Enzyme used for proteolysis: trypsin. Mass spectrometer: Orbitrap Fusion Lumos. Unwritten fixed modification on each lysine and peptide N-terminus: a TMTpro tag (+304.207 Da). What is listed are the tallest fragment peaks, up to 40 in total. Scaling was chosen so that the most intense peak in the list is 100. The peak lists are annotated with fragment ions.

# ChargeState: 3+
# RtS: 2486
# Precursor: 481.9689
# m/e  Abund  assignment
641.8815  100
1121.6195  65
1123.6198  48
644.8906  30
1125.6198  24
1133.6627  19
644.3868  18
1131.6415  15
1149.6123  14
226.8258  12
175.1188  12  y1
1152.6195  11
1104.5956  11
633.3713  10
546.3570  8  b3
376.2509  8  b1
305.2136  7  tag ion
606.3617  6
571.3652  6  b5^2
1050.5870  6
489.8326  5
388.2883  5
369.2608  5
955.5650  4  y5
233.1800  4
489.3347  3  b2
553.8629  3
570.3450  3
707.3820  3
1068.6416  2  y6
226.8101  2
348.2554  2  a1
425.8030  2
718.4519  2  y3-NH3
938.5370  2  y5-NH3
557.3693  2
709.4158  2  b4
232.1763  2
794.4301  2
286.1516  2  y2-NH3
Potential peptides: {"AIGYKQR": "90%"}
Elemental formula: C53[13C]14H112N14[15N]4O16; Monoisotopic mass: 1442.8855 Da; Precursor error: -0.4 ppm; Neutral mass: 1442.885 Da; Residues the ladder does not order: none